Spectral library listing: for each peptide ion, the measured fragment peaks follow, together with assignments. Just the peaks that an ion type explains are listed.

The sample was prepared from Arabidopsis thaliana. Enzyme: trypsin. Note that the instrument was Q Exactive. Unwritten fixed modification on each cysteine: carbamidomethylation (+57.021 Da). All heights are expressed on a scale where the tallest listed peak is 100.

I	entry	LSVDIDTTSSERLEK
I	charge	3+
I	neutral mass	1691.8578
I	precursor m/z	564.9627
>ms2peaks
525.774=16 = y9++
545.344=6 = y4
574.288=8 = y10-H2O++
583.290=24 = y10++
630.820=7 = y11-H2O++
639.838=40 = y11++
674.385=4 = y5
688.340=10 = y12-H2O++
697.352=79 = y12++
746.884=56 = y13++
761.417=17 = y6
781.393=12 = y14-H2O++
790.396=67 = y14++
848.454=49 = y7
949.497=47 = y8
1050.549=53 = y9
1147.565=12 = y10-H2O
1165.574=100 = y10
1278.649=16 = y11
1393.692=22 = y12
Confidence in the match: 99%